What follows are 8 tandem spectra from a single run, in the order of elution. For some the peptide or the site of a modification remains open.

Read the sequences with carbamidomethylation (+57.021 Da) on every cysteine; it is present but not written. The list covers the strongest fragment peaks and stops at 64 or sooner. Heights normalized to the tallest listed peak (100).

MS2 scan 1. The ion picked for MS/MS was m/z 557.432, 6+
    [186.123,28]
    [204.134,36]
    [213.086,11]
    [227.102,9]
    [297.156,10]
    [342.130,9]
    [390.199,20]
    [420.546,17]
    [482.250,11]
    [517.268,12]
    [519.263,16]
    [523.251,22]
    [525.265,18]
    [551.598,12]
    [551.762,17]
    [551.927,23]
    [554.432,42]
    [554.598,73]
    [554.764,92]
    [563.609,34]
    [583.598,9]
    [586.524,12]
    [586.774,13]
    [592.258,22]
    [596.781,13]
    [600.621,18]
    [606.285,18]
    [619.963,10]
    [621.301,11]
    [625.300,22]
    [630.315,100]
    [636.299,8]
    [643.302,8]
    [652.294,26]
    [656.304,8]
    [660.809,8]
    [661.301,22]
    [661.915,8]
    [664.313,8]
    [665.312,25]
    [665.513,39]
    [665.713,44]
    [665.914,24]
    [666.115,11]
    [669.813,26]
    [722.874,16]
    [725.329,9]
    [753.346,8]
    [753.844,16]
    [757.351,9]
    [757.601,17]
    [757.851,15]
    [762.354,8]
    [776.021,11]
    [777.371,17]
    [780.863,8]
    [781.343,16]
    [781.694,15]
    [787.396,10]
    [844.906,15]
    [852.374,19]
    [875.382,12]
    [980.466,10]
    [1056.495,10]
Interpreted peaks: 186.123 -> y2-H2O+, 204.134 -> y2+, 213.086 -> PD internal, 227.102 -> PE internal, 297.156 -> b3-NH3+, 342.130 -> PDE internal, 390.199 -> y4+, 420.546 -> y12+++, 482.250 -> y14+++, 517.268 -> y10++, 523.251 -> b5-NH3+, 525.265 -> y15+++, 554.432 -> p-H2O^6, 554.598 -> p-NH3^6, 554.764 -> p-NH3^6 M+1, 563.609 -> y16+++, 592.258 -> y6+, 596.781 -> b11-NH3++, 625.300 -> y18+++, 630.315 -> y12++, 652.294 -> b6-NH3+, 660.809 -> b12-H2O++, 661.301 -> b12-NH3++, 669.813 -> b12++, 722.874 -> y14++, 725.329 -> b13-NH3++, 753.346 -> b14-H2O++, 753.844 -> b14-NH3++, 762.354 -> b14++, 777.371 -> y8+, 781.343 -> b7-NH3+, 781.694 -> y22+++, 787.396 -> y15++, 844.906 -> y16++, 852.374 -> b8-NH3+, 875.382 -> b16-NH3++, 980.466 -> b9-NH3+
Possible peptides: {"QGKPEEEAKPDEQGQDEGKPEKQGKSDGEGK": 0.90}

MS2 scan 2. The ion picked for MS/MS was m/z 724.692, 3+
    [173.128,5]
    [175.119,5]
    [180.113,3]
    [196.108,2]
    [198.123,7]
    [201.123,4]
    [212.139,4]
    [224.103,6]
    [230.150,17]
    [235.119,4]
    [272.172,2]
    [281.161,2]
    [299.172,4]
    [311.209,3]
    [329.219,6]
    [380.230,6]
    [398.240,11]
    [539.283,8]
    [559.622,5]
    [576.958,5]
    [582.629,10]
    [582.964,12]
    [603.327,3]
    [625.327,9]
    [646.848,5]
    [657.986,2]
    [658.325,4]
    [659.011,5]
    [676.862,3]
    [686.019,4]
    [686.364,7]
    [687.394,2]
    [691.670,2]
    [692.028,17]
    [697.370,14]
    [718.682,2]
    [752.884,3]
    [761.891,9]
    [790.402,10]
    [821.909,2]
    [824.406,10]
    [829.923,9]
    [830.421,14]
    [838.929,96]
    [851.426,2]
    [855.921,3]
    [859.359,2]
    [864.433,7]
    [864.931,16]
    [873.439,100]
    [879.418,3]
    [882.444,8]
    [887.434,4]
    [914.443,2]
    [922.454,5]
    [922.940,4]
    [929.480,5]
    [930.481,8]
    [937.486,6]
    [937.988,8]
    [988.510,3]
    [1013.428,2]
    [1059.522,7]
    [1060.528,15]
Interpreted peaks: 173.128 -> a2+, 175.119 -> y1+, 201.123 -> b2+, 212.139 -> TK-H2O internal, 230.150 -> TK internal, 311.209 -> b3-H2O+, 329.219 -> b3+, 398.240 -> b4-H3PO4+, 539.283 -> y10++, 603.327 -> y11++, 646.848 -> y12++, 657.986 -> y18+++, 658.325 -> y18+++ M+1, 691.670 -> y19+++, 692.028 -> p-H3PO4+++, 697.370 -> y13++, 718.682 -> p-H2O+++, 752.884 -> y14-H2O++, 761.891 -> y14++, 790.402 -> y15++, 824.406 -> y8+, 829.923 -> y16-H2O++, 830.421 -> y16-NH3++, 838.929 -> y16++, 873.439 -> y17-H3PO4++, 937.486 -> y18-H3PO4++, 937.988 -> y18-H3PO4++ M+1, 1060.528 -> y10-NH3+
Possible peptides: {"VTKS[Phospho]PGETSKPRPFAGGGYR": 0.99}

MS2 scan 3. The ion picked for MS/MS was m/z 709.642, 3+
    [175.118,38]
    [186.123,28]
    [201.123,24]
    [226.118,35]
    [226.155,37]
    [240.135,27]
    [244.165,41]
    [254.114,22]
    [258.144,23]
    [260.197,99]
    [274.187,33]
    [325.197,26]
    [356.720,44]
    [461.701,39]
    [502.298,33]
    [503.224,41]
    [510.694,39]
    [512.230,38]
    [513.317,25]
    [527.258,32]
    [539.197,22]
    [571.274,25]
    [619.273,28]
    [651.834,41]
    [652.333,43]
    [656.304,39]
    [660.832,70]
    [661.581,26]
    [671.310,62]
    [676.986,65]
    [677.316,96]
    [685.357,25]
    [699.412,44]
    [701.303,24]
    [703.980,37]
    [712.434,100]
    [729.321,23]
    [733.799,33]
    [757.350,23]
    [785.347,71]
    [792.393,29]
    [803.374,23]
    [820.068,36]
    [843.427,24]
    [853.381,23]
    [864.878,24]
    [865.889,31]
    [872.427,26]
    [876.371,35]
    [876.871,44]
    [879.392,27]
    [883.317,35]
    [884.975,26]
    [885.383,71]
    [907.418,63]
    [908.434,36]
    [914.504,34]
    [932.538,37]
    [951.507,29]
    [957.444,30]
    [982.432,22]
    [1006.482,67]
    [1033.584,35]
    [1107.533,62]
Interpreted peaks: 260.197 -> y2+, 325.197 -> b3-H3PO4+, 461.701 -> b8-H3PO4++, 510.694 -> b8++, 512.230 -> b9-H3PO4++, 527.258 -> b5-H3PO4+, 619.273 -> b11-H3PO4++, 656.304 -> b6-H3PO4+, 676.986 -> p-H3PO4+++, 677.316 -> p-H3PO4+++ M+1, 785.347 -> b7-H3PO4+, 792.393 -> y7+, 883.317 -> b7+, 885.383 -> b16-H3PO4++, 907.418 -> y8+, 1006.482 -> y9+, 1107.533 -> y10+
Possible peptides: {"RVS[Phospho]SDEEHTVDSCIGDIK": 0.60, "RVSS[Phospho]DEEHTVDSCIGDIK": 0.35}

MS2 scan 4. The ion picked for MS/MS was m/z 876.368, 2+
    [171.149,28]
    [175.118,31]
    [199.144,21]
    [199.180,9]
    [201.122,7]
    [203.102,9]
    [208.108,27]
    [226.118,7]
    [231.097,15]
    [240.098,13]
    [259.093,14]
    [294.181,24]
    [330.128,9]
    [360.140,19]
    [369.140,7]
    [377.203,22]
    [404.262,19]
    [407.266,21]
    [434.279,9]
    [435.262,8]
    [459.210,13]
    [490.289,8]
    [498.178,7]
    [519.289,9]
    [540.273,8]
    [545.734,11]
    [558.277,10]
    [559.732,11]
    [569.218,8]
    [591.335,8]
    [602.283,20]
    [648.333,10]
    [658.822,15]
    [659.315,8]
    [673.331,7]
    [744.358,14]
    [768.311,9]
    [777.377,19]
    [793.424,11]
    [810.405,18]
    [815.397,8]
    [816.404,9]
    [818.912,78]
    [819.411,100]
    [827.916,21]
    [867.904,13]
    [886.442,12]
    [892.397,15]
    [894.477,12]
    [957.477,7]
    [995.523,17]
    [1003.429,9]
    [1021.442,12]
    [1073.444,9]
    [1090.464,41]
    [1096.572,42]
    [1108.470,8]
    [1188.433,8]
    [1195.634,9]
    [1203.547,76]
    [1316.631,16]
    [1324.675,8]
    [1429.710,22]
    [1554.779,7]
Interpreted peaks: 175.118 -> y1+, 240.098 -> b2+, 369.140 -> b3+, 498.178 -> b4+, 569.218 -> b5+, 602.283 -> y6-H3PO4+, 673.331 -> y7-H3PO4+, 744.358 -> y8-H3PO4+, 768.311 -> b7+, 815.397 -> y9-H3PO4+, 886.442 -> y10-H3PO4+, 957.477 -> y11-H3PO4+
Possible peptides: {"[Gln->pyro-Glu]-QQEEAQAAAAAASAES[Phospho]R": 0.60, "[Gln->pyro-Glu]-QQEEAQAAAAAAS[Phospho]AESR": 0.30}
Likely also present: VVTEEVTTTTTTITEK, charge 2, m/z 876.96; its peaks: 199.144 -> b2+, 377.203 -> y3+, 490.289 -> y4+, 558.277 -> b5+, 591.335 -> y5+, 793.424 -> y7+, 894.477 -> y8+, 995.523 -> y9+, 1096.572 -> y10+, 1195.634 -> y11+, 1324.675 -> y12+

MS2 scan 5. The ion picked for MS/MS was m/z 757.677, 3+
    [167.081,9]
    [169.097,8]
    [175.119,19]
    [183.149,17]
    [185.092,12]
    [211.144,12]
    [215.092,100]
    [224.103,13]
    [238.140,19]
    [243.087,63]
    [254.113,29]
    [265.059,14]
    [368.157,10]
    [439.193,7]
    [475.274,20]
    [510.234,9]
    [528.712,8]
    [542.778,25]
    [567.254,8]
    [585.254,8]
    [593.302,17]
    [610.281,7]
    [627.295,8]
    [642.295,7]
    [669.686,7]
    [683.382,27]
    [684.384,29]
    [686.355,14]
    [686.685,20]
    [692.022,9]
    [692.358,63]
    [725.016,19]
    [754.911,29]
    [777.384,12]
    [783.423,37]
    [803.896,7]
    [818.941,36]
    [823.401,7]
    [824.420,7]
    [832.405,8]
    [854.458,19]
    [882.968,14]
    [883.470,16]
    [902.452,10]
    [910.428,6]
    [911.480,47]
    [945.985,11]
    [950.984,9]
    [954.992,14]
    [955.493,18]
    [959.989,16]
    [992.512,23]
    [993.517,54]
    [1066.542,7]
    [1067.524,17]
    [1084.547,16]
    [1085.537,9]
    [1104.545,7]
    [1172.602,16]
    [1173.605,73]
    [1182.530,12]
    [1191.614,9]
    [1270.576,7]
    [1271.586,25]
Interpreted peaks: 167.081 -> b2-H3PO4+, 175.119 -> y1+, 238.140 -> y4++, 254.113 -> b3-H3PO4+, 265.059 -> b2+, 368.157 -> b5-H3PO4+, 439.193 -> b6-H3PO4+, 475.274 -> y4+, 510.234 -> b7-H3PO4+, 542.778 -> y10-H3PO4++, 567.254 -> b8-H3PO4+, 593.302 -> y11-H3PO4++, 642.295 -> y11++, 686.355 -> y6-NH3+, 725.016 -> p-H3PO4+++, 754.911 -> y14-H3PO4++, 777.384 -> b10-H3PO4+, 783.423 -> y15-H3PO4++, 803.896 -> y14++, 818.941 -> y16-H3PO4++, 823.401 -> y15-H2O++, 832.405 -> y15++, 854.458 -> y17-H3PO4++, 882.968 -> y18-H3PO4++, 883.470 -> y18-H3PO4++ M+1, 911.480 -> y19-H3PO4++, 954.992 -> y20-H3PO4++, 955.493 -> y20-H3PO4++ M+1, 1084.547 -> y10-H3PO4+, 1182.530 -> y10+
Possible peptides: {"S[Phospho]PSGGAAGPLLTPS[Phospho]QSLDGSRR": 0.50, "S[Phospho]PSGGAAGPLLTPSQS[Phospho]LDGSRR": 0.40, "S[Phospho]PSGGAAGPLLT[Phospho]PSQSLDGSRR": 0.05}

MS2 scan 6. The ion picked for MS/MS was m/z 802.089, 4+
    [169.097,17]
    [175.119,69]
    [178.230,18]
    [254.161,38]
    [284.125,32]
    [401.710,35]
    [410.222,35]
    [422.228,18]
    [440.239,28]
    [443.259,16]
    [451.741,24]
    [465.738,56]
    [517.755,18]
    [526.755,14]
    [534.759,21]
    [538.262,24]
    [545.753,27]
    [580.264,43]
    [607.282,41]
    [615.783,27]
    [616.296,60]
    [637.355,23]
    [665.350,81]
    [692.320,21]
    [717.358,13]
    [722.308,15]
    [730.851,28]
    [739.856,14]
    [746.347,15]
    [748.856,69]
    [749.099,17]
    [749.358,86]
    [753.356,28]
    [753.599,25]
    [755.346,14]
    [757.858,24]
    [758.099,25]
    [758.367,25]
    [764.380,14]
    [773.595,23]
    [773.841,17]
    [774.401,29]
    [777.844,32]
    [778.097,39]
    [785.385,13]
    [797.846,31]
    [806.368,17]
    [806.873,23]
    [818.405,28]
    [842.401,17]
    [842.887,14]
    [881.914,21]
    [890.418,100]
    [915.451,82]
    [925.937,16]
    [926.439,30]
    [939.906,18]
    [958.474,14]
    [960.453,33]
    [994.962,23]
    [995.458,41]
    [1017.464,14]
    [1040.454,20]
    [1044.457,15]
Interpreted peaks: 169.097 -> AP internal, 175.119 -> y1+, 254.161 -> b2+, 284.125 -> PAD internal, 401.710 -> b6++, 422.228 -> b3-H2O+, 440.239 -> b3+, 465.738 -> b7++, 517.755 -> y9-H3PO4++, 538.262 -> y4+, 545.753 -> b8++, 580.264 -> b9-H3PO4++, 607.282 -> y5-H3PO4+, 615.783 -> b10-H3PO4++, 637.355 -> a5+, 665.350 -> b5+, 692.320 -> y12-H3PO4++, 722.308 -> y6-H3PO4+, 748.856 -> y13-H3PO4++, 749.358 -> y13-H3PO4++ M+1, 785.385 -> b6-NH3+, 797.846 -> y13++, 806.368 -> y14-H3PO4++, 806.873 -> y14-H3PO4++ M+1, 842.401 -> b15-H3PO4++, 890.418 -> y16-H3PO4++, 925.937 -> y17-H3PO4++, 926.439 -> y17-H3PO4++ M+1
Possible peptides: {"RPWPQHQCS[Phospho]APADLGYEGRVDS[Phospho]FTDR": 0.98}

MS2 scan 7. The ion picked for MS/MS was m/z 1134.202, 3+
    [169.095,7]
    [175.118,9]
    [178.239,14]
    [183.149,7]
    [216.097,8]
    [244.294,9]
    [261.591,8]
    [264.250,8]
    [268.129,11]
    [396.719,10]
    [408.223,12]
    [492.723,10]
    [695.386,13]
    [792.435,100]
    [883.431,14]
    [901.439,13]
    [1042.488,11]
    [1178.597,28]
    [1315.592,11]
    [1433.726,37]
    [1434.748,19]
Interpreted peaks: 169.095 -> b2-NH3+, 175.118 -> y1+, 396.719 -> y8++, 695.386 -> y7+, 792.435 -> y8+, 883.431 -> b9-H2O+, 1178.597 -> y12+, 1315.592 -> b13+, 1433.726 -> y15+
Possible peptides: {"KGTTPSDLTPDDSPLQS[Phospho]FPASPTSTPPPAPASR": 0.15, "KGTT[Phospho]PSDLTPDDSPLQSFPASPTSTPPPAPASR": 0.15, "KGTTPSDLT[Phospho]PDDSPLQSFPASPTSTPPPAPASR": 0.10, "KGTTPSDLTPDDS[Phospho]PLQSFPASPTSTPPPAPASR": 0.10, "another sequence or form": 0.50}

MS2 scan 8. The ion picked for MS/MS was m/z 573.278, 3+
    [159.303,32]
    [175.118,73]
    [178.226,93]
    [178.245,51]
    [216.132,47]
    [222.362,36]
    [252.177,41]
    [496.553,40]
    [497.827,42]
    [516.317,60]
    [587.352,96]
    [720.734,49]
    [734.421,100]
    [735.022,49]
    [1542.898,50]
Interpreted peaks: 175.118 -> y1+, 216.132 -> b2+, 516.317 -> y4+, 587.352 -> y5+, 734.421 -> y6+
Possible peptides: {"SKT[Phospho]MVDELFAEIVR": 0.50, "S[Phospho]KTMVDELFAEIVR": 0.40}

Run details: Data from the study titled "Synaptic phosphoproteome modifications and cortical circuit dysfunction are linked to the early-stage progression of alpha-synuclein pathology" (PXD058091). The sample comes from Mus musculus. Conditions of this sample: strain: C57; material: sensorimotor cortex homogenate; treatment: alpha-synuclein preformed fibrils; time: 3 months post-injection; extract: phosphopeptide enrichment (PolyMAC). Peptides were produced with trypsin as the protease. The fragmentation method was HCD, and the measurements were made on Orbitrap Fusion Lumos.